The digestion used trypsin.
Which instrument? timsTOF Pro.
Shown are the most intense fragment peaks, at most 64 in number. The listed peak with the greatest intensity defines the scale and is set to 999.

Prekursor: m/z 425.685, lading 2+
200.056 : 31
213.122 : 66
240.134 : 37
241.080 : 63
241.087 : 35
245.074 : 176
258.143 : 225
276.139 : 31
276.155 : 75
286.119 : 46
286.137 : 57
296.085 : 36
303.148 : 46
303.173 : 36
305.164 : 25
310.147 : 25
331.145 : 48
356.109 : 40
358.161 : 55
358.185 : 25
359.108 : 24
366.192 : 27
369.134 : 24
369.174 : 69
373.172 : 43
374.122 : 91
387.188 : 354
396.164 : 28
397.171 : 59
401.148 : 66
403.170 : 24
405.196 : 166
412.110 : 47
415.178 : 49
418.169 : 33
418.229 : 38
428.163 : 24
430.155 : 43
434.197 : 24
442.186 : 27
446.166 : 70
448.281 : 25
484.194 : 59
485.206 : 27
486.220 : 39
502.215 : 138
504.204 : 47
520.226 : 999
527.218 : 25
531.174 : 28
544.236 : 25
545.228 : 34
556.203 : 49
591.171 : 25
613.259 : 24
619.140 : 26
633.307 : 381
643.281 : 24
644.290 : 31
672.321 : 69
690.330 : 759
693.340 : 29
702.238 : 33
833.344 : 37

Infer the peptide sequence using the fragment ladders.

The precursor is at m/z 425.685, its charge is 2+, and its neutral mass is 849.355 Da.

With water plus a proton (19.018) as the starting point, the y ladder from the C-terminus reads:
y2 276.155: +257.137 = a gap that fits E + K, or R + T (order open)
y3 405.196: +129.041 = E
y4 520.226: +115.030 = D
y5 633.307: +113.081 = L/I
y6 690.330: +57.023 = G
From the final y ion to the whole peptide (MH+): 160.03 = C(+57.02)

The b ladder begins at 1.007 (a proton) and is read from the N-terminus:
b? 331.145: +330.138 = an unassigned stretch
b? 446.166: +115.021 = D
From the last b ion to the whole peptide (MH+ - H2O): 386.19 = an unassigned stretch

Combined: C[Carbamidomethyl]GLDE<gap 257.137>. These steps give only the mass of each gap. Mass does not tell L from I, so L stands for either.

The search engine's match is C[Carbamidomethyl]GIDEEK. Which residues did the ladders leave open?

- EK: calculated 257.138, observed 257.137
Calculated mass 849.354 Da; observed 849.355 Da.

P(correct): 0.99
Matched peaks: y2 (276.155); y3 (405.196); y4 (520.226); y5 (633.307); y6 (690.330); b3 (331.145); b4 (446.166); y2-H2O (258.143); y3-H2O (387.188); y4-H2O (502.215); y6-H2O (672.321); b4-H2O (428.163); a3 (303.148); int DE (245.074); int GID (286.137); int DEE-H2O (356.109); int IDE (358.161); int DEE (374.122)